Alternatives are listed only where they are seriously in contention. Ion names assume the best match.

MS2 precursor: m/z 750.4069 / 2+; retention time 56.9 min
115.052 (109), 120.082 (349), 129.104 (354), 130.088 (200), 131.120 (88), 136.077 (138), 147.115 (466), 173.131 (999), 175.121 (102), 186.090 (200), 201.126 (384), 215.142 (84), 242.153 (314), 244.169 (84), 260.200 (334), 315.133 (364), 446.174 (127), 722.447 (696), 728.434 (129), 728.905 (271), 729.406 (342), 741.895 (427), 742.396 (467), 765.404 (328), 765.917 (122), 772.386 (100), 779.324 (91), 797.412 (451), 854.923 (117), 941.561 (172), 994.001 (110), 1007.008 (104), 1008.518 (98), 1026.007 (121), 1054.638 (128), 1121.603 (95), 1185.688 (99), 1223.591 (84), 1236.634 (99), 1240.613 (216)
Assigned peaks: 115.052 b1; 129.104 y1-H2O; 130.088 y1-NH3; 147.115 y1; 186.090 b2; 260.200 y2; 315.133 b3; 446.174 b4; 728.434 y6; 741.895 precursor-NH3++; 742.396 precursor-NH3++ isotope; 772.386 b7; 941.561 y8; 1054.638 y9; 1185.688 y10; 1223.591 b11-NH3; 1240.613 b11
Suggested sequence: [Carbamyl]-AAEMLGRPLEELK
Estimated probability: 90%
PTMs: carbamylation on the N-terminus; Formula: C64H110N18O21S; Monoisotopic mass: 1498.7814 Da; Precursor mass error: +11.9 ppm; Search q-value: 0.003

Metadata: Experimental condition: material: bacterial cells; medium: meat simulation medium; time: exponential growth phase. The peptides result from digestion with trypsin. The fragmentation method was HCD, and the measurements were made on Q Exactive HF-X.